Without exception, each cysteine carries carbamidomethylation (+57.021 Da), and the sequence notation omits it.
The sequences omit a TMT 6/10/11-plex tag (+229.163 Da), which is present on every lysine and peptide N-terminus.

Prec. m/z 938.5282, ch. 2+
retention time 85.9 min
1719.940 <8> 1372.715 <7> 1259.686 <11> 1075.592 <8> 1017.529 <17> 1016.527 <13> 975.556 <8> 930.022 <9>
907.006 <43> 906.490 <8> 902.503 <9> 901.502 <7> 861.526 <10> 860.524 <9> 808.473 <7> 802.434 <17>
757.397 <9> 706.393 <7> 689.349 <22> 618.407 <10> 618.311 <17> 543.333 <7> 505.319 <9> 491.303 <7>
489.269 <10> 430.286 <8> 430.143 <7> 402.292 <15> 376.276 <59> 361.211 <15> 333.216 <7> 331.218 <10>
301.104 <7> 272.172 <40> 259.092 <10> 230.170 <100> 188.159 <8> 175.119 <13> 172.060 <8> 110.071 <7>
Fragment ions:
- whole tag, 230.17
- a1+, 333.22
- b1+, 361.21
- y1+, 376.28
- b2+, 489.27
- y2+, 505.32
- b3+, 618.31
- y3+, 618.41
- b4+, 689.35
- b5+, 802.43
- y5+, 860.52
- y5+ M+1, 861.53
- b6+, 901.50
- precursor-NH3++, 930.02
- y6+, 975.56
- b7+, 1016.53
Interpretation: MQEALVDLELEK
Match confidence: 99%
Monoisotopic mass: 1875.0429 Da | Precursor mass error: -0.6 ppm | Explained intensity: 53% | Source protein: Mitotic spindle assembly checkpoint protein MAD1 (Mad1l1, Q9WTX8) | Position in protein: 296-307 | Taxon: Mus musculus | Observed mass: 1875.042 Da

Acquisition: Organisms in this study: Homo sapiens and Mus musculus. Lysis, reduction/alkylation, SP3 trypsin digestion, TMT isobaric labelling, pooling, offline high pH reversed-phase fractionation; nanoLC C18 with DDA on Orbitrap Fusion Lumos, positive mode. The sample: method: TMT isobaric labelling, high pH reversed-phase fractionation, nanoLC-MS/MS DDA; fraction: fraction 11. Protein digestion was performed with trypsin. Fragmentation used: HCD.